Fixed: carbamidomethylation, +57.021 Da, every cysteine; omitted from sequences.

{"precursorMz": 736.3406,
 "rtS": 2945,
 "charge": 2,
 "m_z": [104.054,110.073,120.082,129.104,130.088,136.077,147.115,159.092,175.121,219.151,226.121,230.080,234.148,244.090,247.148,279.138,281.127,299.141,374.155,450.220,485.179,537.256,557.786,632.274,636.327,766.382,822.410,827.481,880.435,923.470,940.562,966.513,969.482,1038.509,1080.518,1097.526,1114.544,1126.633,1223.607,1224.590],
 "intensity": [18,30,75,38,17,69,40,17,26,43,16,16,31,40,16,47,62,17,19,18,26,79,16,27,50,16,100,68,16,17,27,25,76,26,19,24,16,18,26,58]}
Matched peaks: 147.115 (y1 +K) | 234.148 (y2 +S) | 450.220 (y4 +SE) | 537.256 (y5 +S) | 636.327 (y6 +V) | 822.410 (y7 +W) | 969.482 (y8 +F) | 1097.526 (y9 +Q) | 244.090 (b3 +EGG) | 129.104 (y1-H2O) | 130.088 (y1-NH3) | 1080.518 (y9-NH3) | 485.179 (b5-H2O) | 374.155 (internal GGMQ) | 104.054 (immonium M) | 120.082 (immonium F) | 159.092 (immonium W)
Call: EGGMQFWVSSESK
Assignment confidence: 99%
Modifications: none | Molecular formula: C64H94N16O22S | Calculated mass: 1470.6449 Da | Protein match: CD109 antigen (CD109, Q6YHK3) | Residues: 1118-1130 | Precursor neutral mass: 1470.667 Da | Termini: one end was not made by the enzyme

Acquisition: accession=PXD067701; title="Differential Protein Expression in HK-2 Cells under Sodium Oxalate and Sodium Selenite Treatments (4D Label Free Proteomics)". The sample derives from Homo sapiens. Conditions of this sample: strain: HK-2; material: cells; treatment: sodium oxalate. Peptides were produced with trypsin as the protease. The measurements used Q Exactive as the mass spectrometer and HCD for fragmentation.